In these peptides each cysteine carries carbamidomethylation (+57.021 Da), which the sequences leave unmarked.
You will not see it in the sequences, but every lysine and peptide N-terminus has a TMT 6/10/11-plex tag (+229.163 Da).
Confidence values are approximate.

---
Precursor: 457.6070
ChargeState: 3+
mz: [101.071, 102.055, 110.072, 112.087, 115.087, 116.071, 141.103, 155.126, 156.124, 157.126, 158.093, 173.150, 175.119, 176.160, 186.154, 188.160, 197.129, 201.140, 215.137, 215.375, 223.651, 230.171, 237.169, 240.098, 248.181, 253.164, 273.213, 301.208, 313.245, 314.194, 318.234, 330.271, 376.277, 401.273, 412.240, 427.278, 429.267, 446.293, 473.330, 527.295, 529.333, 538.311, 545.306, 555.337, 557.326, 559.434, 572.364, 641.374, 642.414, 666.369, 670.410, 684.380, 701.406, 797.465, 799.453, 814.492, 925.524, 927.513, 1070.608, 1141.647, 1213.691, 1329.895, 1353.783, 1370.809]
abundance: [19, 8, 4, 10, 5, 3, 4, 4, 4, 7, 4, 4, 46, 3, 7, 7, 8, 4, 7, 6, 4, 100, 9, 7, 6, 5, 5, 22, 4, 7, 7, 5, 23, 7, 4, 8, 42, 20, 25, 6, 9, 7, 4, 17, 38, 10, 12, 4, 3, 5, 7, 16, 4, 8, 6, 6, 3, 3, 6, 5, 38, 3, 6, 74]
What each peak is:
175.119 → y1 +R
572.364 → y4 +QIR
701.406 → y5 +E
814.492 → y6 +L
1070.608 → y8 +QQ
301.208 → b1 +A
429.267 → b2 +Q
557.326 → b3 +Q
670.410 → b4 +L
799.453 → b5 +E
927.513 → b6 +Q
158.093 → y1-NH3
314.194 → y2-NH3
427.278 → y3-NH3
555.337 → y4-NH3
684.380 → y5-NH3
797.465 → y6-NH3
925.524 → y7-NH3
527.295 → y8-NH3 2+
412.240 → b2-NH3
273.213 → a1
401.273 → a2
529.333 → a3
642.414 → a4
1370.809 → prec
101.071 → imm. Q
102.055 → imm. E
112.087 → imm. R-NH3
230.171 → whole tag
Interpretation: AQQLEQIRR
Probability correct: 99%
Modified residues: only the fixed ones
Chemical formula: C55[13C]4H104N19[15N]O17
Monoisotopic mass: 1369.7993 Da
Mass error: -0.1 ppm
Explained intensity: 65%
Backbone bonds with an ion: 7 of 8
Residues the ladder does not order: I7-R8

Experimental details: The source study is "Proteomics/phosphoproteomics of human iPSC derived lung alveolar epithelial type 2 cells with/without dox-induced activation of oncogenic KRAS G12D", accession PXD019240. Species: Homo sapiens. Experimental condition: strain: iPSC line with NKX2-1 GFP and SFTPC tdTomato reporters; material: iPSC-derived alveolar epithelial type 2 cells; genotype: doxycycline-inducible KRAS G12D in AAVS1; extract: whole proteome; tmt mix: doxycycline vs vehicle. Proteolysis: trypsin. The mass spectrometer used for acquisition was Q Exactive HF-X. Processing: isotope clusters collapsed and converted to charge 1; other peaks left as measured.